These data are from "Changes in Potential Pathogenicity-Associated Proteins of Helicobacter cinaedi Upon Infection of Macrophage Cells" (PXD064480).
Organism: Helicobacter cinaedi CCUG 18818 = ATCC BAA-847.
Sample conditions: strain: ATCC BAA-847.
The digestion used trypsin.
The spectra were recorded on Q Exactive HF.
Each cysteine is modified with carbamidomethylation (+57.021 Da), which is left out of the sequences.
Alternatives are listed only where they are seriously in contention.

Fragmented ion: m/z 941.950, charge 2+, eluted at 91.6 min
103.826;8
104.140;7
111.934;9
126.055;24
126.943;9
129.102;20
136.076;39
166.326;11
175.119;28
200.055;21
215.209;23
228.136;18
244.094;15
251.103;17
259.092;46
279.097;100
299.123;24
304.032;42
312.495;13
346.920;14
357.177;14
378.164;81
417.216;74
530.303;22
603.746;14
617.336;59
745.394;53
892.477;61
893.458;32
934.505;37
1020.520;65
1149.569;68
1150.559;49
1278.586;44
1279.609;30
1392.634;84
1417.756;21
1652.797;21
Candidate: YDVLNEEQFQSINQR
P(correct): 99%
Elemental formula: C81H123N23O29 | Calculated mass: 1881.8857 Da | Intensity explained: 68% | Bond coverage: 12 of 14 | Protein: Multifunctional fusion protein (rpoB, A0ABN0B7Z4) | Species: Helicobacter cinaedi
Peak identities: 136.076 is Y immonium | 175.119 is y1 | 228.136 is internal LN | 244.094 is internal NE | 251.103 is a2 | 259.092 is internal EE | 279.097 is b2 | 357.177 is internal LNE | 378.164 is b3 | 417.216 is y3 | 530.303 is y4 | 617.336 is y5 | 745.394 is y6 | 892.477 is y7 | 1020.520 is y8 | 1149.569 is y9 | 1278.586 is y10 | 1392.634 is y11